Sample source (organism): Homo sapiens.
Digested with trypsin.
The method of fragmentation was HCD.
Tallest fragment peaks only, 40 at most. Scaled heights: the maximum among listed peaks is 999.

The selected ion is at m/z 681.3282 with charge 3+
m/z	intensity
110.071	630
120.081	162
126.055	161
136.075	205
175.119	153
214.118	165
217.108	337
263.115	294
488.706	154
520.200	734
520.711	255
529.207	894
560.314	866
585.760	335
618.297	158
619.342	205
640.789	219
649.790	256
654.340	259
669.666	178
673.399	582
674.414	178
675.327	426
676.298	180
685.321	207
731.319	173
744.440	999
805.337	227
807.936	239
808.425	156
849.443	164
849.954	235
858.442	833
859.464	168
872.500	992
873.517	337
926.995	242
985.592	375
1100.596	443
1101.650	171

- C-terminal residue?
  Arginine [R].

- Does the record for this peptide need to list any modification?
  Yes, the peptide has acetylation on the N-terminus and oxidation on M1.

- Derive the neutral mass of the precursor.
  First m/z − 1.00728, then × 3: 2040.963 Da.

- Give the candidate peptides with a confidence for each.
  [Acetyl]-M[Oxidation]HTTFEHDIQALGTQVR
Posterior probability: 99%
Alternative assignments: none

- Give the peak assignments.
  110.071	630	immonium H
120.081	162	immonium F
126.055	161	unassigned
136.075	205	unassigned
175.119	153	y1
214.118	165	unassigned
217.108	337	unassigned
263.115	294	b2-CH4SO
488.706	154	unassigned
520.200	734	b8-H2O²⁺
520.711	255	unassigned
529.207	894	b4
560.314	866	y5
585.760	335	unassigned
618.297	158	unassigned
619.342	205	y11²⁺
640.789	219	unassigned
649.790	256	b10²⁺
654.340	259	unassigned
669.666	178	unassigned
673.399	582	y6
674.414	178	unassigned
675.327	426	precursor-H2O³⁺
676.298	180	b11-H2O²⁺
685.321	207	unassigned
731.319	173	unassigned
744.440	999	y7
805.337	227	unassigned
807.936	239	unassigned
808.425	156	unassigned
849.443	164	y15-H2O²⁺
849.954	235	unassigned
858.442	833	y15²⁺
859.464	168	unassigned
872.500	992	y8
873.517	337	unassigned
926.995	242	unassigned
985.592	375	y9
1100.596	443	y10
1101.650	171	unassigned

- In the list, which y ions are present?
  y1, y5, y6, y7, y8, y9, y10, y11 and y15.

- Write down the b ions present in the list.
  b4 and b10.